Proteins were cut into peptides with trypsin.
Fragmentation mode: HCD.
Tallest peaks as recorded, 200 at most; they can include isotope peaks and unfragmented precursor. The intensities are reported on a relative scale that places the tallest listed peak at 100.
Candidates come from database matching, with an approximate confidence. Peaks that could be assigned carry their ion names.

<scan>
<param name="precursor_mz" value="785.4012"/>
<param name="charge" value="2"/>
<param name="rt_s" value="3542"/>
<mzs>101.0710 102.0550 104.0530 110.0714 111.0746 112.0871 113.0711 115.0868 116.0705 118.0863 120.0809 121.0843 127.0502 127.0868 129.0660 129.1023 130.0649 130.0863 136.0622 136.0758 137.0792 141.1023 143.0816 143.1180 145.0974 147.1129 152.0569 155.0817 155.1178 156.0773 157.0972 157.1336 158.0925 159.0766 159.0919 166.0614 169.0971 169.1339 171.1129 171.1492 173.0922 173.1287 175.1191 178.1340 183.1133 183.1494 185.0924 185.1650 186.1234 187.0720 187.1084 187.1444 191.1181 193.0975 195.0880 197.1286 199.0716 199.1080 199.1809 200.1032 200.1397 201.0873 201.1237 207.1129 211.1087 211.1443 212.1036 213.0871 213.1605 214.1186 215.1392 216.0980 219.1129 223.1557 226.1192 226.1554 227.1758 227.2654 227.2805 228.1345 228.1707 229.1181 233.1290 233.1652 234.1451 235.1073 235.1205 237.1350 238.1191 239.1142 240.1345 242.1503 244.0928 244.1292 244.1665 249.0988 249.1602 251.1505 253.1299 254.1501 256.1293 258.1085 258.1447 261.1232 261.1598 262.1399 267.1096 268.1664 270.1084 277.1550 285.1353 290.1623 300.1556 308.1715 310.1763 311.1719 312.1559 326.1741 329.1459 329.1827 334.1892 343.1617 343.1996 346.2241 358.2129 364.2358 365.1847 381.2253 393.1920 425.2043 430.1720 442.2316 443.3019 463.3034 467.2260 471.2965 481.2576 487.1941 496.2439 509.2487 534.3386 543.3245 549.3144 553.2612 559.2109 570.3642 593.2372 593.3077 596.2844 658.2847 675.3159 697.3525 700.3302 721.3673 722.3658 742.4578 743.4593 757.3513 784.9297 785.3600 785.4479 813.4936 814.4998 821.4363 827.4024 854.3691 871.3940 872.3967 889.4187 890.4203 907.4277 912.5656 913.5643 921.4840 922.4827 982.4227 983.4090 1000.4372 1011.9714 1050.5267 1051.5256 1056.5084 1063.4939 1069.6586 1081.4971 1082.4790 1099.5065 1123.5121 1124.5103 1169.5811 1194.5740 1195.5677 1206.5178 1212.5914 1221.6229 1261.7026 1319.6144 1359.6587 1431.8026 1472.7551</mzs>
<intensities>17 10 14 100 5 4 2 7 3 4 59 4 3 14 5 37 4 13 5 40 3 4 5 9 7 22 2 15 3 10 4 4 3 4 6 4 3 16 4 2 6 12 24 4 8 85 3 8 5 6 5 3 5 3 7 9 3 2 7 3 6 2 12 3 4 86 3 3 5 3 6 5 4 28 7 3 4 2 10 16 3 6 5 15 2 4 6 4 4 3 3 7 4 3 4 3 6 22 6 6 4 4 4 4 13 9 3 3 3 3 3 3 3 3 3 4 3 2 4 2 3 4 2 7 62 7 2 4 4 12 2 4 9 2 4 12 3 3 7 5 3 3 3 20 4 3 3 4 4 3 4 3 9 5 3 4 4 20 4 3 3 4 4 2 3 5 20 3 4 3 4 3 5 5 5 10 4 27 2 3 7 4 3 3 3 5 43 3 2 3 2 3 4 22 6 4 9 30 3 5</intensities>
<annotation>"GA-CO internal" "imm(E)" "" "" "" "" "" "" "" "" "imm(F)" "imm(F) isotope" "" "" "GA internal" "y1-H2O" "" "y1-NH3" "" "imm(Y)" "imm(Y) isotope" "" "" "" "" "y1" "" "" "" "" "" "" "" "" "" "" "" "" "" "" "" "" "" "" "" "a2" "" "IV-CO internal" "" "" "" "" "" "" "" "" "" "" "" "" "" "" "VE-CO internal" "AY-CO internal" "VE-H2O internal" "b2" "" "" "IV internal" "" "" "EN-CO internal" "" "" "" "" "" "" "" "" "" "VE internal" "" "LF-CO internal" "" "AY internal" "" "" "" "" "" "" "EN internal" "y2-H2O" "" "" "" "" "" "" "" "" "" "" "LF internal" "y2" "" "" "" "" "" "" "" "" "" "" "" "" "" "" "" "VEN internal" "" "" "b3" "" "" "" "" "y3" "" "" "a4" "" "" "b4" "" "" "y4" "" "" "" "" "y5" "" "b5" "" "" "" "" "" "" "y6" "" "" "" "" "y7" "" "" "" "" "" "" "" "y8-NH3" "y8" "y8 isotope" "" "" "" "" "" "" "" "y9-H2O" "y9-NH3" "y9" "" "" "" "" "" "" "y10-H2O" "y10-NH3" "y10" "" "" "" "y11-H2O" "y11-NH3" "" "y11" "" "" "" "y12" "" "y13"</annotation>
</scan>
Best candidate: PLFIVENGFGAYDK
Probability correct: 99%
Chemical formula: C75H108N16O21
Error: +0.2 ppm
Explained intensity: 49%
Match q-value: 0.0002
Precursor neutral mass: 1568.788 Da
Residues whose order the peaks leave open: none